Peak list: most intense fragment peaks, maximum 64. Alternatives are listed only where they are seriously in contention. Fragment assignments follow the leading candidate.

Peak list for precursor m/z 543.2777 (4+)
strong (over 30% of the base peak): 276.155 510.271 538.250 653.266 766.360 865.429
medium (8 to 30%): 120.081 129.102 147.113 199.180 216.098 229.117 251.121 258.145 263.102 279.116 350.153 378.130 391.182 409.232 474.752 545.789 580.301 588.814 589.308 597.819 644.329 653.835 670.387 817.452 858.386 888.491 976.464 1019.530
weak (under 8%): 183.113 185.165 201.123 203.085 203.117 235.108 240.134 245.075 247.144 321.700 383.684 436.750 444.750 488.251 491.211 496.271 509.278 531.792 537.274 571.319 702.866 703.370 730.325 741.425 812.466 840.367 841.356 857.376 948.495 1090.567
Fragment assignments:
imm(F) 120.081
b2(2+) 129.102
y1 147.113
internal EV-CO 201.123
internal MA 203.085
internal SQ 216.098
internal EV 229.117
internal DF-CO 235.108
internal DE 245.075
internal VF 247.144
internal FM-CO 251.121
y2-H2O 258.145
internal DF 263.102
y2 276.155
internal FM 279.116
internal FMA 350.153
internal DFD 378.130
y6(2+) 383.684
y3 391.182
b7(2+) 409.232
b8(2+) 474.752
internal LDFD 491.211
b9(2+) 510.271
b10-NH3(2+) 537.274
y4 538.250
b10(2+) 545.789
b5 571.319
b11-H2O(2+) 580.301
b11(2+) 589.308
b12-H2O(2+) 644.329
b6 670.387
b13(2+) 702.866
b13(2+)+i 703.370
y6 766.360
b7 817.452
y7 865.429
b8 948.495
y8-NH3 976.464
b9 1019.530
b10 1090.567
What it could be:
1. KKGQEVFMAASQVLDFDEK 0.99
Mods: none | Theoretical neutral mass: 2169.0776 Da | Intensity explained: 72% | Bonds covered: 14 of 18 | Protein: Growth/differentiation factor 10 (GDF10, P55107) | Position in protein: 342-360 | Measured neutral mass: 2169.082 Da | Residues whose order the peaks leave open: G3-E5, L14-D15

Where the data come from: Material from Homo sapiens was analysed. The digestion used trypsin. The experiment used HCD for fragmentation.